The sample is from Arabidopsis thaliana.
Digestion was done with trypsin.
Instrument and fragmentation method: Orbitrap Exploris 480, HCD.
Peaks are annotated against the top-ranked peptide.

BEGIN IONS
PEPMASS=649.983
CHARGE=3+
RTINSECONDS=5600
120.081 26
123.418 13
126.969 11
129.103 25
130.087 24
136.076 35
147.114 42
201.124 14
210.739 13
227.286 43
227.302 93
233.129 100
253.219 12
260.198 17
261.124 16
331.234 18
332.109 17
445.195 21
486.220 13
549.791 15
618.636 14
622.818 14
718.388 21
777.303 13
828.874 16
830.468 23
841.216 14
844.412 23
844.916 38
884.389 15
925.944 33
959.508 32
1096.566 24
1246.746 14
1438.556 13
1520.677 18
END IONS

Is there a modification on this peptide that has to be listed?
No modifications to list.

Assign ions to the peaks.
y1 +K 147.114
y2 +I 260.198
y3 +A 331.234
y7 830.468
y8 +E 959.508
y9 +H 1096.566
y14²⁺ 844.412
y15²⁺ +Y 925.944
b2 +PY 261.124
y1-H2O 129.103
y1-NH3 130.087
b8-H2O²⁺ 486.220
a2 233.129
SDE internal 332.109
SDEL internal 445.195
imm(F) 120.081
imm(Y) 136.076
y14²⁺+i 844.916

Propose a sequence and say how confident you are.
PYSDELFHELQEEAIK (0.99)

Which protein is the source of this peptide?
Immune-associated nucleotide-binding protein 9 (IAN9, F4HT21), residues 219 to 234; the same sequence is also encoded elsewhere (other genes: 1).